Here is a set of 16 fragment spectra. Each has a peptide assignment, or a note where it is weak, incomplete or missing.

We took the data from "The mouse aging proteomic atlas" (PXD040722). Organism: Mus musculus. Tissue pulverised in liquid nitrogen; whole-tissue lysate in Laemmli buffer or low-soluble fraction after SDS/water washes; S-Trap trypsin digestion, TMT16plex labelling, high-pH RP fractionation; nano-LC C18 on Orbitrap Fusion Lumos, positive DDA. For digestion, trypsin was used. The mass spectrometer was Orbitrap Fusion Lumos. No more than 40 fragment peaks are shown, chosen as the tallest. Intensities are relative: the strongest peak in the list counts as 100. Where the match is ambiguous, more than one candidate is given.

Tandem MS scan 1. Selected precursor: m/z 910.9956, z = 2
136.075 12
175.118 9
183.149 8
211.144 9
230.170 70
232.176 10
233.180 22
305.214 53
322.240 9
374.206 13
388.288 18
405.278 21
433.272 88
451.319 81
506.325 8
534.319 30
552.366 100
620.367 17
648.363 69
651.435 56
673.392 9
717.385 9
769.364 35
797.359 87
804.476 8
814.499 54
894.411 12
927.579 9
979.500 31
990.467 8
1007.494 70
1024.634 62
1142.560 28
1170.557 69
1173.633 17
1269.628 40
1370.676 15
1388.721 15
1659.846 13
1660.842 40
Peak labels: y1 +K[+304.2071] (451.319); y2 +T (552.366); y3 +V (651.435); y4 +Y (814.499); y5 +L (927.579); y6 +P (1024.634); y7 +C[+45.9877] (1173.633); y9 +TN (1388.721); b1 +[+304.2071]-Q (433.272); b2 +T (534.319); b3 +N (648.363); b4 +C[+45.9877] (797.359); b5 +P (894.411); b6 +L (1007.494); b7 +Y (1170.557); b8 +V (1269.628); b9 +T (1370.676); b6-17 (990.467); a1 (405.278); a2 (506.325); a3 (620.367); a4 (769.364); a6 (979.500); a7 (1142.560); internal PL-28 (183.149); internal PL (211.144); internal PLY (374.206); immonium Y (136.075); cleaved tag (305.214)
Proposed peptide: [+304.2071]-QTNC[+45.9877]PLYVTK[+304.2071]
Confidence: 0.90

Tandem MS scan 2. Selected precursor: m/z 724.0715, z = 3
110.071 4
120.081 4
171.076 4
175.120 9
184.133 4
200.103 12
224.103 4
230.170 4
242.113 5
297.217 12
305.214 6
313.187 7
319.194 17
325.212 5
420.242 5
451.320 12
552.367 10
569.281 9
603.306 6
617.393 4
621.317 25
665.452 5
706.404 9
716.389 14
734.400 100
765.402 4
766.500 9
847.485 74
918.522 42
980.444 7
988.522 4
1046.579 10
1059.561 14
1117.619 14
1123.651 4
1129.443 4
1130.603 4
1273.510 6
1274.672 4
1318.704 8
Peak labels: y1 +R (175.120); b4 (617.393); y8-18 (1059.561); immonium H (110.071); immonium F (120.081); cleaved tag (305.214)
Proposed peptide: (+304.21)-LAGALPHEDLPFW(+31.99)LVR
Confidence: 0.30

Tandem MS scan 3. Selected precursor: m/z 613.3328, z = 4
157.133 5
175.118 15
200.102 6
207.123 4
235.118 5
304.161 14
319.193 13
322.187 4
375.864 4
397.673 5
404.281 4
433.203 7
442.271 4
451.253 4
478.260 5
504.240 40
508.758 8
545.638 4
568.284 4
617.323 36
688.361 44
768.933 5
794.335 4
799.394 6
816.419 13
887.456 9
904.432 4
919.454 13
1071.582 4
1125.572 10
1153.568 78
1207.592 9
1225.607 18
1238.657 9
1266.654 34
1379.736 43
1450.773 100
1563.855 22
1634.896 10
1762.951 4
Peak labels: y1 +R (175.118); y2 +E (304.161); y4 +EA (504.240); y5 +L (617.323); y6 +A (688.361); y7 +Q (816.419); y8 +A (887.456); b7 (1450.773); b8 +L (1563.855); b9 +A (1634.896); b9^3+ (545.638); b10 +Q (1762.951); y7-17 (799.394); internal AQ (200.102); internal AHL (322.187)
Proposed peptide: [+304.2071]-K[+304.2071]C[+45.9877]LENAHLAQALEAER
Confidence: 0.90
Source protein: Myosin phosphatase Rho-interacting protein (Mprip, P97434)
Organism: Mus musculus

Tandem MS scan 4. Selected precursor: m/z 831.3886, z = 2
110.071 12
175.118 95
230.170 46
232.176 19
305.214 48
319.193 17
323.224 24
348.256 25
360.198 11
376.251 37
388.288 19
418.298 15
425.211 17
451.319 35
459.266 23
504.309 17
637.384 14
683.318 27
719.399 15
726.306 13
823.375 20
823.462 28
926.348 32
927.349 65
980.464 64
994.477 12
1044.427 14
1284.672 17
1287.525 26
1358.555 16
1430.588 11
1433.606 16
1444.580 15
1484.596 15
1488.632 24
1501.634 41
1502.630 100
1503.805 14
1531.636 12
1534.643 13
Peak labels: y1 +R (175.118); y9 (1044.427); b1 +[+304.2071]-A (376.251); b2 +Q (504.309); b4 +NT (719.399); b6 +W[+31.9898]G (994.477); b9 +C[+45.9877]GS (1287.525); y8-17 (926.348); a1 (348.256); cleaved tag (305.214)
Proposed peptide: [+304.2071]-AQNTW[+31.9898]GC[+45.9877]GSSLR
Confidence: 0.40

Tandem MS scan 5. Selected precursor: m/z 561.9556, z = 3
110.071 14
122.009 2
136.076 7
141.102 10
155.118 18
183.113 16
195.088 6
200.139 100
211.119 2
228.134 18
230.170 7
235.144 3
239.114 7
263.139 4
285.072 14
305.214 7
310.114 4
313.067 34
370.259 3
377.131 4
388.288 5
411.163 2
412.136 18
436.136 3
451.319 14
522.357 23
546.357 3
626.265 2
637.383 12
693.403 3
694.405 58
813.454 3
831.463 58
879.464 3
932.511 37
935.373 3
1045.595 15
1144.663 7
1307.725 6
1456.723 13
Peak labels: y1 +K[+304.2071] (451.319); y2 +A (522.357); y3 +D (637.383); y4 +G (694.405); y5 +H (831.463); y6 +T (932.511); y7 +I (1045.595); y8 +V (1144.663); y9 +Y (1307.725); y10 +C[+45.9877] (1456.723); b2 +NI (228.134); b3 +C[+45.9877] (377.131); y5-18 (813.454); a2 (200.139); internal HG (195.088); internal TH-28 (211.119); internal YV-28 (235.144); internal TH (239.114); internal YV (263.139); internal C[+45.9877]Y-28 (285.072); internal HGD (310.114); internal C[+45.9877]Y (313.067); internal THGD (411.163); internal C[+45.9877]YV (412.136); immonium H (110.071); immonium Y (136.076); cleaved tag (305.214)
Proposed peptide: NIC[+45.9877]YVITHGDAK[+304.2071]
Confidence: 0.90

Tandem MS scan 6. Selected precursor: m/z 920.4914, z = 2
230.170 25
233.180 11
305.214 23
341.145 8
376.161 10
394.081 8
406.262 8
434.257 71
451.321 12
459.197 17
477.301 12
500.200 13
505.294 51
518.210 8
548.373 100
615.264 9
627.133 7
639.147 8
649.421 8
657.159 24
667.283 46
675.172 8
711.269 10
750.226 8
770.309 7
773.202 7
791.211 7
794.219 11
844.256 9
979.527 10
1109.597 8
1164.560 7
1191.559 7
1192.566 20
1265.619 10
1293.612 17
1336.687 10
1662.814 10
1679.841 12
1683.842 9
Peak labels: y1 +K(+304.21) (451.321); y2 +P (548.373); y3 +T (649.421); y6 +NW(+31.99)Q (1109.597); b1 +(+304.21)-E (434.257); b2 +A (505.294); b7 (1191.559); a1 (406.262); a2 (477.301); internal PEN (341.145); cleaved tag (305.214)
Proposed peptide: (+304.21)-EAPENW(+31.99)QTPK(+304.21)
Confidence: 0.85
Monoisotopic mass: 1838.9660 Da
Error: +1.2 ppm
Share of listed intensity explained: 46%
Source protein: Small ribosomal subunit protein mS38 (Aurkaip1, Q9DCJ7)
Organism: Mus musculus

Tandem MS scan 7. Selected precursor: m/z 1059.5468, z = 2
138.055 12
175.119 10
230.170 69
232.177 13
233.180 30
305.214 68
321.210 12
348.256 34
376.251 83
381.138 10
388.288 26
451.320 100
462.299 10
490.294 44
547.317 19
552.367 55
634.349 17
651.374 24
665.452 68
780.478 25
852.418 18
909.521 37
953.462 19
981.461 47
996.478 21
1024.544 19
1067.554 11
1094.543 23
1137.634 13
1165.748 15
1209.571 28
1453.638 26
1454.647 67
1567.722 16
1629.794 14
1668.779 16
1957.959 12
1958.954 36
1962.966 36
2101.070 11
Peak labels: y1 +K(+304.21) (451.320); y2 +T (552.367); y3 +L (665.452); y4 +D (780.478); y5 +E (909.521); y6 +D (1024.544); y7 +L (1137.634); b1 +(+304.21)-A (376.251); b2 +N (490.294); b3 +G (547.317); b4 +S (634.349); b5 +W(+31.99) (852.418); b6 +E (981.461); b7 +L (1094.543); b8 +D (1209.571); b10 +ED (1453.638); a1 (348.256); a2 (462.299); a6 (953.462); cleaved tag (305.214)
Proposed peptide: (+304.21)-ANGSW(+31.99)ELDEDLTK(+304.21)
Confidence: 0.90
Monoisotopic mass: 2117.0774 Da
Error: +0.8 ppm
Share of listed intensity explained: 62%
Source protein: von Willebrand factor A domain-containing protein 5A (Vwa5a, Q99KC8)
Organism: Mus musculus

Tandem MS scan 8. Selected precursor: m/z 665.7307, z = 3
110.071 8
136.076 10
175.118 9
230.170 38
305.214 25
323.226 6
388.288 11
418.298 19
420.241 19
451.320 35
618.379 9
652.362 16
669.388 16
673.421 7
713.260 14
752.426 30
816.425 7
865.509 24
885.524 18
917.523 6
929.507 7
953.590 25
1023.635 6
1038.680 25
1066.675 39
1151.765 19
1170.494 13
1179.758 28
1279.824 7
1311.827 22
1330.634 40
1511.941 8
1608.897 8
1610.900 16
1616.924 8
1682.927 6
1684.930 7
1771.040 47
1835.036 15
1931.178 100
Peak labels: y1 +K(+304.21) (451.320); y2 +W(+31.99) (669.388); y3 +M(+15.99) (816.425); y4 +I (929.507); b1 +(+304.21)-D (420.241); b3 +K(+304.21)T (953.590); b4 +I (1066.675); b5 +I (1179.758); y2-17 (652.362); y3-64 (752.426); y4-64 (865.509); y7-64 (1511.941); a4 (1038.680); a5 (1151.765); cleaved tag (305.214)
Proposed peptide: (+304.21)-DK(+304.21)TIIM(+15.99)W(+31.99)K(+304.21)
Confidence: 0.90
Monoisotopic mass: 1994.1692 Da
Error: +0.5 ppm
Share of listed intensity explained: 42%
Source protein: Small ribosomal subunit protein RACK1 (Rack1, P68040)
Organism: Mus musculus

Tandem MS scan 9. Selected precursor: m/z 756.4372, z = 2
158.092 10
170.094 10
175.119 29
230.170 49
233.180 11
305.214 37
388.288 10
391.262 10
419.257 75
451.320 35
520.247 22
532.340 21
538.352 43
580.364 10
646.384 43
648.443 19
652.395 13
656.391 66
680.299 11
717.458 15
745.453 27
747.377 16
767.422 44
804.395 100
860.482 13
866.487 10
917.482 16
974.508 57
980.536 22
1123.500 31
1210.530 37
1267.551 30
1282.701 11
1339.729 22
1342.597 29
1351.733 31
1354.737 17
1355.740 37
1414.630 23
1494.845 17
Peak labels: y1 +K(+304.21) (451.320); y2 +S (538.352); y3 +N (652.395); y4 +N(+0.98) (767.422); y5 +V (866.487); y6 +N (980.536); b1 +(+304.21)-N (419.257); b2 +I (532.340); b3 +N (646.384); b4 +V (745.453); b5 +N(+0.98) (860.482); a1 (391.262); a4 (717.458); cleaved tag (305.214)
Proposed peptide: (+304.21)-NINVN(+0.98)NSK(+304.21)
Confidence: 0.98
Monoisotopic mass: 1510.8601 Da
Error: -0.1 ppm
Share of listed intensity explained: 36%
Source protein: Endothelial cell-specific chemotaxis regulator (Ecscr, Q3TZW0)
Organism: Mus musculus

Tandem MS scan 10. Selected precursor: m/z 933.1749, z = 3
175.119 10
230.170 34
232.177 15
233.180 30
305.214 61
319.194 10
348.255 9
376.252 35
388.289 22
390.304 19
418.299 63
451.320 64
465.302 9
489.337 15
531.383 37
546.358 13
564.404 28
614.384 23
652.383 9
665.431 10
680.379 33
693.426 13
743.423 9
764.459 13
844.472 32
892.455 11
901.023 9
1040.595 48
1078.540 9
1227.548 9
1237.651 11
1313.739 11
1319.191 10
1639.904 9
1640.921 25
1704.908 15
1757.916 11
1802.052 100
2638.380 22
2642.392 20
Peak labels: y1 +K[+304.2071] (451.320); y2 +Y (614.384); y3 +E (743.423); y4 +T (844.472); y6 +PV (1040.595); b1 +[+304.2071]-L (418.299); b2 +L (531.383); b3 +C[+45.9877] (680.379); b5 +PD (892.455); b9 (1757.916); a1 (390.304); a3 (652.383); cleaved tag (305.214)
Proposed peptide: [+304.2071]-LLC[+45.9877]PDNTW[+31.9898]K[+304.2071]PVTEYK[+304.2071]
Confidence: 0.40

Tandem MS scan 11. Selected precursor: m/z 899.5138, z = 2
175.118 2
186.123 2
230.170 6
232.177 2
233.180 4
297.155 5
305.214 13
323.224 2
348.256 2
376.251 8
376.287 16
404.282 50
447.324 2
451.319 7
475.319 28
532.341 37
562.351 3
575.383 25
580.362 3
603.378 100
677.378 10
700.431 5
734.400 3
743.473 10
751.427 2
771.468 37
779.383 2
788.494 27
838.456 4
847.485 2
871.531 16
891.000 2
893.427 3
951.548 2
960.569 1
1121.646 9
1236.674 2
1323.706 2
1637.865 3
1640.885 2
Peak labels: y1 +K(+304.21) (451.319); y2 +E (580.362); y4 +GN (751.427); y5 +S (838.456); y6 +L (951.548); y8 +GL (1121.646); y9 +D (1236.674); y10 +S (1323.706); b1 +(+304.21)-A (376.251); b2 +V (475.319); b3 +S (562.351); b4 +D (677.378); b5 +G (734.400); b6 +L (847.485); b7 +L (960.569); a1 (348.256); a2 (447.324); prec-17^2+ (891.000); cleaved tag (305.214)
Proposed peptide: (+304.21)-AVSDGLLSGNEK(+304.21)
Confidence: 0.99
Monoisotopic mass: 1797.0129 Da
Error: +0.1 ppm
Share of listed intensity explained: 23%
Source protein: Keratin, type I cytoskeletal 19 (Krt19, P19001)
Organism: Mus musculus

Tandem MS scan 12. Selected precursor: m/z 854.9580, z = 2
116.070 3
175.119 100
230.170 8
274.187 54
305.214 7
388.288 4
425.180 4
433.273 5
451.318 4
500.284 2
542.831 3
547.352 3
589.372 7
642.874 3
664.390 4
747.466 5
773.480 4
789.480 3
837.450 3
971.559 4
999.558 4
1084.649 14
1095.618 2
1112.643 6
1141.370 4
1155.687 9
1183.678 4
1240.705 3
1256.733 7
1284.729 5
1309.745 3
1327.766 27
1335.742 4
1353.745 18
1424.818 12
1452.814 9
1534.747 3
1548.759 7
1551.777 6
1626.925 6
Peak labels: y1 +R (175.119); y2 +V (274.187); b1 +[+304.2071]-Q (433.273); b2 +R (589.372); b6 (999.558); b6^2+ (500.284); b7 +I (1112.643); b8 +A (1183.678); b9 +T (1284.729); b9^2+ (642.874); b7-17 (1095.618); a7 (1084.649); a8 (1155.687); a9 (1256.733); cleaved tag (305.214)
Proposed peptide: [+304.2071]-QRPGQQIATC[+45.9877]VR selected as M+2
Confidence: 0.65

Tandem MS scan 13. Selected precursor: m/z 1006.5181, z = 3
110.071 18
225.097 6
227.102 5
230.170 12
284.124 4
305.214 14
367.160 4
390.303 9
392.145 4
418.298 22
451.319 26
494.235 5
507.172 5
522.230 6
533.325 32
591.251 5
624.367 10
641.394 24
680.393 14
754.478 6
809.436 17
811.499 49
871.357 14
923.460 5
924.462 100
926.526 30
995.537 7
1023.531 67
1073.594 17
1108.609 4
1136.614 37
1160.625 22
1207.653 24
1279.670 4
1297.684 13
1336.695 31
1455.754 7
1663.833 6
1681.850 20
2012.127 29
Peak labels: y1 +K(+304.21) (451.319); y2 +W(+3.99) (641.394); y3 +I (754.478); y4 +G (811.499); y5 +D (926.526); y6 +F (1073.594); y7 +S (1160.625); y8 +H (1297.684); y10 +GT (1455.754); y12 +PE (1681.850); b1 +(+304.21)-I (418.298); b2 +D (533.325); b3 +F (680.393); b4 +E (809.436); b5 +D (924.462); b6 +V (1023.531); b7 +I (1136.614); b8 +A (1207.653); b9 +E (1336.695); y2-17 (624.367); y8-18 (1279.670); y12-18 (1663.833); a1 (390.303); a6 (995.537); internal HS (225.097); internal EP (227.102); internal PEG (284.124); internal DFE (392.145); internal DFED (507.172); internal PEGTH (522.230); immonium H (110.071); cleaved tag (305.214)
Proposed peptide: (+304.21)-IDFEDVIAEPEGTHSFDGIW(+3.99)K(+304.21)
Confidence: 0.90
Monoisotopic mass: 3016.5315 Da
Error: +0.3 ppm
Share of listed intensity explained: 89%
Source protein: Caveolin-1 (Cav1, P49817)
Organism: Mus musculus

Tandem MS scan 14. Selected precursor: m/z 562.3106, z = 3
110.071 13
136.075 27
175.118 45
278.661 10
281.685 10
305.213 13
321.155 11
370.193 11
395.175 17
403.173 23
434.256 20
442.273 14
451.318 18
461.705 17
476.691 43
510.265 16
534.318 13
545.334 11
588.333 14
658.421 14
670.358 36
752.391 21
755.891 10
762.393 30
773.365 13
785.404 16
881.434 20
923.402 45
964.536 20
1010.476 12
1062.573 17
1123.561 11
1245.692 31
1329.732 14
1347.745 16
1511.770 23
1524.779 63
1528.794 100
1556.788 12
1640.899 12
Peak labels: y1 +R (175.118); y4 +ATY (510.265); y6 +EI (752.391); y7 +Q(+0.98) (881.434); y8 +E (1010.476); y9 +L (1123.561); b2^2+ +(+304.21)-TR (281.685); b6 (1062.573); b7^2+ +I (588.333); b9 +AT (1347.745); y2-17 (321.155); b2-17 (545.334); b3-17 (658.421); b9-18 (1329.732); immonium Y (136.075); cleaved tag (305.213)
Proposed peptide: (+304.21)-TRLEQ(+0.98)EIATYR
Confidence: 0.99
Monoisotopic mass: 1683.9116 Da
Error: -1.0 ppm
Share of listed intensity explained: 31%

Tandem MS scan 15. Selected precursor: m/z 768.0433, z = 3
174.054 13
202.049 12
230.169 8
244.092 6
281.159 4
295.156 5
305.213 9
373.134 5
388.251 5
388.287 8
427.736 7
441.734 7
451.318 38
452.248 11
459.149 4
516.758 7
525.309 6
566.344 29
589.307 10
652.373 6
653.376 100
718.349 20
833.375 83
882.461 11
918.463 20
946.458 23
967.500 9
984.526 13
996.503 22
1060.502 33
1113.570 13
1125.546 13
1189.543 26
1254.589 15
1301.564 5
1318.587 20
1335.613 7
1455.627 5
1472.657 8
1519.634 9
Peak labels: y1 +K(+304.21) (451.318); y2 +D (566.344); y3 +S (653.376); y5 +W(+31.99)I (984.526); y6 +E (1113.570); b1 +(+304.21)-M(+15.99) (452.248); b2 +H (589.307); b2^2+ (295.156); b3 +E (718.349); b4 +D (833.375); b5 +I (946.458); b6 +N (1060.502); b7 +E (1189.543); b8 +E (1318.587); y5-17 (967.500); b2-64 (525.309); b5-64 (882.461); b6-64 (996.503); b7-64 (1125.546); b8-64 (1254.589); b8-17 (1301.564); b9-64 (1472.657); b9-17 (1519.634); a5 (918.463); internal NE (244.092); internal NEE (373.134); cleaved tag (305.213)
Proposed peptide: (+304.21)-M(+15.99)HEDINEEW(+31.99)ISDK(+304.21)
Confidence: 0.85
Monoisotopic mass: 2301.1080 Da
Error: +0.0 ppm
Share of listed intensity explained: 86%
Source protein: NADH-ubiquinone oxidoreductase 75 kDa subunit, mitochondrial (Ndufs1, Q91VD9)
Organism: Mus musculus

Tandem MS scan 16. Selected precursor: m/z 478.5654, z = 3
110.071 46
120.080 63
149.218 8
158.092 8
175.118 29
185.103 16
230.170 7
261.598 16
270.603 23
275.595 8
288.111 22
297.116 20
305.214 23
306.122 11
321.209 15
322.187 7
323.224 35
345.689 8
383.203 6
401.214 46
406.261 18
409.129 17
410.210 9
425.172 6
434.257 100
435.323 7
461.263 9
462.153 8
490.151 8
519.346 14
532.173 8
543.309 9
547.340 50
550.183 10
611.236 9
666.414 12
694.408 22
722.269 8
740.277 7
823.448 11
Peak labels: y1 +R (175.118); y3 +PE (401.214); y4^2+ +D(+23.96) (270.603); y5 +A (611.236); y5^2+ (306.122); y6 +E (740.277); b1 +(+304.21)-E (434.257); b2 +L (547.340); b3 +F (694.408); b4 +E (823.448); y1-17 (158.092); y3-18 (383.203); y4-18^2+ (261.598); y5-18^2+ (297.116); y6-18 (722.269); a1 (406.261); a2 (519.346); a3 (666.414); immonium F (120.080); cleaved tag (305.214)
Proposed peptide: (+304.21)-ELFEADPER, carrying an aluminium ion in place of three protons (+23.958 Da) at an undetermined site
Confidence: 0.90